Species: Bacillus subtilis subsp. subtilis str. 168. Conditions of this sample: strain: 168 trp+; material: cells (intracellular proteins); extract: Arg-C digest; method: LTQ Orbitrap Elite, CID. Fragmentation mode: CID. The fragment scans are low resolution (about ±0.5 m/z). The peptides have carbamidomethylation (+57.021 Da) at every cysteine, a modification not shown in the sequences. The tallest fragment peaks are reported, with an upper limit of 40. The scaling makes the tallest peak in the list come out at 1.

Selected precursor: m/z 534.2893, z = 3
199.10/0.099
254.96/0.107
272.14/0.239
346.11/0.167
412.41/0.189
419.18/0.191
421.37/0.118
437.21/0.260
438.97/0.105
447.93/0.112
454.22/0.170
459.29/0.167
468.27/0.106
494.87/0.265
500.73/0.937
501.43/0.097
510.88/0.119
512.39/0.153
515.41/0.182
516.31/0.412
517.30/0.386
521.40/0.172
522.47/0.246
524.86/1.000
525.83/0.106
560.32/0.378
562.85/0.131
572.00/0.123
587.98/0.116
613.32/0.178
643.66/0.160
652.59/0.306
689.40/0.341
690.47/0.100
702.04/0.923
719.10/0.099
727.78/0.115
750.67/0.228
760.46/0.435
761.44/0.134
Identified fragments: b2 199.10 | y3 346.11 | b8-H2O(2+) 412.41 | b8(2+) 421.37 | y4 459.29 | y14(3+) 500.73 | b10-H2O(2+) 512.39 | b10(2+) 521.40 | y5 560.32 | b11-H2O(2+) 562.85 | b11(2+) 572.00 | y11(2+) 587.98 | y12(2+) 652.59 | y6 689.40 | y6 iso1 690.47 | y13(2+) 702.04 | b14(2+) 727.78 | y14(2+) 750.67 | y7 760.46 | y7 iso1 761.44
Candidate peptides:
  TPVEKQSAAETIAQK, 99%
Molecular formula: C68H117N19O25
Calculated mass: 1599.8468 Da
Precursor mass error: -0.5 ppm
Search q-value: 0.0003
From protein: Pyruvate dehydrogenase E1 component subunit alpha (pdhA, P21881)
Position in protein: 211-225
Measured neutral mass: 1599.846 Da
Specificity: one end was not made by the enzyme
Order not shown by the fragments: K5-A8, A13-Q14